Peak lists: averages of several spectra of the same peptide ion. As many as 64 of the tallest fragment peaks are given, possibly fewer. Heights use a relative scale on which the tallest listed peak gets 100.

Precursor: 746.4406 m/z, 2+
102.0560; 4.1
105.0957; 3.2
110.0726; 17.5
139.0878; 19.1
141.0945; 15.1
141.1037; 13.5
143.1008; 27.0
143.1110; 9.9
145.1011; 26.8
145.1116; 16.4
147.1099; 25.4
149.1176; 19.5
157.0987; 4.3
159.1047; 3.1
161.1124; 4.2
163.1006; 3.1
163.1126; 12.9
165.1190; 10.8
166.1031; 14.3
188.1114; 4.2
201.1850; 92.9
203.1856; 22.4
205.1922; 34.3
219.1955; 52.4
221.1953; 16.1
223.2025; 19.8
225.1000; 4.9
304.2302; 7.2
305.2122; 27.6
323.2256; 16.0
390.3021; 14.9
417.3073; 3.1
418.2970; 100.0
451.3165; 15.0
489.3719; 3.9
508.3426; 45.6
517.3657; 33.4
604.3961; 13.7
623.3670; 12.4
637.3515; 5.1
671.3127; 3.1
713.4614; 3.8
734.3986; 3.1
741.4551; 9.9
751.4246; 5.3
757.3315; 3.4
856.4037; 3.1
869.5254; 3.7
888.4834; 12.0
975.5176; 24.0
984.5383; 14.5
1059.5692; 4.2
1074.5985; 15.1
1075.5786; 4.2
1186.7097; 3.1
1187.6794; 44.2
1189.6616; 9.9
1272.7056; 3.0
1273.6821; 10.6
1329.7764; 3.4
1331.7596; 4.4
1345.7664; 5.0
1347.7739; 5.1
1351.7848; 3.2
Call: (+304.21)-LVSHQDGK(+304.21)
Match confidence: 0.99
Alternatives: none
Molecular formula: C51[13C]14H110N18[15N]2O19 | Calculated mass: 1490.8667 Da | Cleavages seen: 7 of 7 | Source protein: Ribosomal protein uL16 3-hydroxylase (roxA, P27431) | Position in protein: 53-60
Ions assigned: 418.2970 b_1, 508.3426 y_2, 517.3657 b_2, 305.2122 intact tag, 975.5176 y_6, 110.0726 Imm-H, 1074.5985 y_7, 451.3165 y_1, 390.3021 a_1, 984.5383 b_6, 604.3961 b_3, 623.3670 y_3, 888.4834 y_5, 741.4551 b_4, 751.4246 y_4, 489.3719 a_2, 713.4614 a_4, 869.5254 b_5, 734.3986 y_4-NH3

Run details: Sampled organism(s): Escherichia coli. Fragmentation by HCD.